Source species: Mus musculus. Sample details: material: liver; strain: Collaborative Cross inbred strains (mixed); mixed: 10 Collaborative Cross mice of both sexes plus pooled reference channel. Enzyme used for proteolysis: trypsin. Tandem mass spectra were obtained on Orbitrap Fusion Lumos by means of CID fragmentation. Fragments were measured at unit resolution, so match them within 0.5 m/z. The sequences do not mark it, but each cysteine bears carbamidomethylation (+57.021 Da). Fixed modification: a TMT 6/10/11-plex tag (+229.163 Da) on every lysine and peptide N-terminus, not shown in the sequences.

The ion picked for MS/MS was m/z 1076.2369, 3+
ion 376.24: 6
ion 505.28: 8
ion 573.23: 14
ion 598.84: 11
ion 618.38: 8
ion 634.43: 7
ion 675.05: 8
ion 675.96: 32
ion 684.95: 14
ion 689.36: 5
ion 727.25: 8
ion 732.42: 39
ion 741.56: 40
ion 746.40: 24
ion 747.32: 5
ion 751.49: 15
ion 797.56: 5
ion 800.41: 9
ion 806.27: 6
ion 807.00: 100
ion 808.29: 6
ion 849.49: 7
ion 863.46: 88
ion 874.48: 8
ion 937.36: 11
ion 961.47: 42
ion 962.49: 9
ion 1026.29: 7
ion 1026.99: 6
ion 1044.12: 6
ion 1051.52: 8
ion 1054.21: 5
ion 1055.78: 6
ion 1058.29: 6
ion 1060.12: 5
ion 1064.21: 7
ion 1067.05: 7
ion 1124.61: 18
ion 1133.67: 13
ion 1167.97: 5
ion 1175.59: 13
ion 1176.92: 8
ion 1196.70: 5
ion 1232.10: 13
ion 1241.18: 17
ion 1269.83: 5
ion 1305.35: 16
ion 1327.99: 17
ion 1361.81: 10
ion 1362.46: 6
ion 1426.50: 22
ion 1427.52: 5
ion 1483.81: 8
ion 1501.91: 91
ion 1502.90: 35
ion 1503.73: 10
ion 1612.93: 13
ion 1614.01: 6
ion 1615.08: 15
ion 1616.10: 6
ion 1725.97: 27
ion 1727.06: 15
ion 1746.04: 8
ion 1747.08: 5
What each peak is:
- 376.24: y(1)
- 505.28: y(2)
- 573.23: b(3)
- 598.84: b(10)^2
- 618.38: y(3)
- 634.43: b(11)^2
- 684.95: b(12)^2
- 689.36: y(4)
- 732.42: b(13)-H2O^2
- 741.56: b(13)^2
- 746.40: y(5)
- 747.32: y(5) M+1
- 751.49: y(12)^2
- 800.41: b(6)
- 807.00: b(14)^2
- 808.29: y(13)^2
- 863.46: b(15)^2
- 874.48: y(6)
- 937.36: b(7)
- 961.47: y(7)
- 1124.61: b(20)-H2O^2
- 1133.67: b(20)^2
- 1175.59: y(9)
- 1196.70: b(10)
- 1232.10: b(22)-H2O^2
- 1241.18: b(22)^2
- 1269.83: b(23)^2
- 1305.35: b(24)^2
- 1327.99: y(24)^2
- 1361.81: b(25)^2
- 1426.50: b(26)^2
- 1483.81: y(12)-H2O
- 1501.91: y(12)
- 1502.90: y(12) M+1
- 1612.93: b(14)
- 1614.01: b(14) M+1
- 1615.08: y(13)
- 1616.10: y(13) M+1
- 1725.97: b(15)
- 1727.06: b(15) M+1
- 1746.04: y(14)
- 1747.08: y(14) M+1
Top candidate: VEDAGVHSGDATLMLPTQTISQGAIEK, 0.99
Mods: only the fixed ones; Chemical formula: C133[13C]8H234N34[15N]2O47S; Error: -2.1 ppm; Explained intensity: 83%; Bonds covered: 17 of 26; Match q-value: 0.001; From protein: Carbamoyl-phosphate synthase [ammonia], mitochondrial (Cps1, Q8C196); Location: 1196-1222; Taxon: Mus musculus; Precursor neutral mass: 3225.689 Da; Cleavage: one end was not made by the enzyme